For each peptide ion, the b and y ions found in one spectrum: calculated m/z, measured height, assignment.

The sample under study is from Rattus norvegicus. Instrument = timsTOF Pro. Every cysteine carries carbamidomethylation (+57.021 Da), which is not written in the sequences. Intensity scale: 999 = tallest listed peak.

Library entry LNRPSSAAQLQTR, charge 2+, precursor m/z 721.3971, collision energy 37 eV
384.235 658 b3
404.225 560 y3
568.320 707 b5
655.352 889 b6
716.405 585 y6
787.442 999 y7
925.485 621 b9
1058.559 475 y10

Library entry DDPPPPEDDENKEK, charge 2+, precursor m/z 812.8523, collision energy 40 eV
276.155 910 y2
328.114 999 b3
404.250 241 y3
425.167 419 b4
522.219 473 b5
748.315 419 b7
762.363 553 y6
877.390 303 y7
1006.432 330 y8
1103.485 357 y9
1200.538 972 y10
1297.591 660 y11

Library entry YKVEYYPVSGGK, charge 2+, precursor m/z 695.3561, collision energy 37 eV
261.156 497 y3
292.166 999 b2
348.188 491 y4
391.234 301 b3
447.256 206 y5
520.277 53 b4
544.309 872 y6
683.340 296 b5
707.372 48 y7
846.403 296 b6
870.436 211 y8
999.478 407 y9
1042.524 275 b8
1098.547 941 y10
1129.556 174 b9
1226.642 48 y11

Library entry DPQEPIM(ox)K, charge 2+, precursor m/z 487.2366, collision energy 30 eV
213.087 999 b2
294.148 635 y2
341.146 947 b3
504.285 593 y4
567.241 770 b5
633.328 874 y5
680.325 208 b6
761.386 270 y6

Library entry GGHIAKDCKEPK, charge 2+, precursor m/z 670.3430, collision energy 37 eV
244.166 844 y2
252.109 999 b3
365.193 412 b4
436.230 947 b5
564.325 721 b6
661.334 721 y5
679.352 927 b7
776.361 649 y6
904.456 227 y7
967.478 93 b9
975.493 649 y8
1088.577 525 y9
1096.520 309 b10

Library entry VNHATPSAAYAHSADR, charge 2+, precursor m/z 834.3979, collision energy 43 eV
351.178 673 b3
422.215 639 b4
448.215 500 y4
523.262 999 b5
585.274 426 y5
656.311 306 y6
778.384 280 b8
819.374 280 y7
849.421 166 b9
890.411 313 y8
1012.485 266 b10
1145.533 493 y11
1246.581 426 y12
1317.618 240 y13